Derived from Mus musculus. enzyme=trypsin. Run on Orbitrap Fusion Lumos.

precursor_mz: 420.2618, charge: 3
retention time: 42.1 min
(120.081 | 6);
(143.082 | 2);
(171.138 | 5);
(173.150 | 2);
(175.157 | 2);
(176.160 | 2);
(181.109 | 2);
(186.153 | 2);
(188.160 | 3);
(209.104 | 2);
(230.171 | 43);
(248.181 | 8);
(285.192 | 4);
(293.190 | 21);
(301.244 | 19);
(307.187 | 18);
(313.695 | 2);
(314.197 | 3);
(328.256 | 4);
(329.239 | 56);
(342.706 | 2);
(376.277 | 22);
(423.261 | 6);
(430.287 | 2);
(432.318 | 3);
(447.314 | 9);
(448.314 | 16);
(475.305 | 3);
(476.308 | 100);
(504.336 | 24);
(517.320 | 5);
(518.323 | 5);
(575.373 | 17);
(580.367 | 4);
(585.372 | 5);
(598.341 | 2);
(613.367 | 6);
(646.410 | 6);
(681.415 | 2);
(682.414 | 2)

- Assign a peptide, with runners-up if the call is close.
  [+229.1629]-VFHAAGAK[+229.1629] 0.99

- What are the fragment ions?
  120.08: immonium F | 143.08: int. AA | 181.11: int. HA-CO | 209.10: int. HA | 230.17: whole tag | 301.24: a(1) | 307.19: b(3)^2 | 329.24: b(1) | 342.71: b(4)^2 | 376.28: y(1) | 430.29: y(2)-NH3 | 447.31: y(2) | 448.31: a(2) | 476.31: b(2) | 504.34: y(3) | 575.37: y(4) | 585.37: a(3) | 613.37: b(3) | 646.41: y(5)

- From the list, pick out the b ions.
  b1, b2, b3 and b4.

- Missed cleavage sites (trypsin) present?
  It has none.

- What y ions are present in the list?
  y1, y2, y3, y4 and y5.